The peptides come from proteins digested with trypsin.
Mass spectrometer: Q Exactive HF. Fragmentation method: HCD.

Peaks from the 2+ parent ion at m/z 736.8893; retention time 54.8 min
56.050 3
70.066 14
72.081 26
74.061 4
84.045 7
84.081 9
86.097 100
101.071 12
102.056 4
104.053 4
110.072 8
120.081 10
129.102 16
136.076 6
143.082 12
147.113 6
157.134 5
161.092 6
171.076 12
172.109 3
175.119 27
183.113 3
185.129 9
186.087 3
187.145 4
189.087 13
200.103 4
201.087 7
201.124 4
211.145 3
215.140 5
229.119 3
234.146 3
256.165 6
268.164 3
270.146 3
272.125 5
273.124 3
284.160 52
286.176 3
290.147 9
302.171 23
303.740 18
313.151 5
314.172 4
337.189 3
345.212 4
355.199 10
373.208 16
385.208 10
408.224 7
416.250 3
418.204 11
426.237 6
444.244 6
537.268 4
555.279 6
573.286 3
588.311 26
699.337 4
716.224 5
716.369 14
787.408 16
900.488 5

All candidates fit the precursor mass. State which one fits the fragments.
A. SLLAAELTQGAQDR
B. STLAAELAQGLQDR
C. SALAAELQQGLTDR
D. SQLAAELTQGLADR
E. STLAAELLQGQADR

B, which is STLAAELAQGLQDR. b and y ions that find a matching peak: 4 for A, 12 for B, 2 for C, 2 for D and 9 for E.

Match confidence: confident
Fragment matches: 74.061 is imm. T, 84.045 is imm. E-H2O, 86.097 is imm. L/I, 101.071 is imm. Q, 102.056 is imm. E, 143.082 is int AA, 157.134 is int LA-CO, 161.092 is a2, 171.076 is b2-H2O, 172.109 is int AQ-CO, 175.119 is y1, 185.129 is int LA, 186.087 is int QG, 187.145 is int TL-CO, 189.087 is b2, 200.103 is int AQ, 201.087 is int AE, 215.140 is int TL, 256.165 is int LAA, 268.164 is int TLA-H2O, 272.125 is int AAE, 284.160 is b3-H2O, 286.176 is int TLA, 290.147 is y2, 302.171 is b3, 314.172 is int AEL, 345.212 is a4, 355.199 is b4-H2O, 373.208 is b4, 385.208 is int LAAE, 416.250 is a5, 418.204 is y3, 426.237 is b5-H2O, 444.244 is b5, 555.279 is b6-H2O, 573.286 is b6, 588.311 is y5, 699.337 is y6-NH3, 716.369 is y6, 787.408 is y7, 900.488 is y8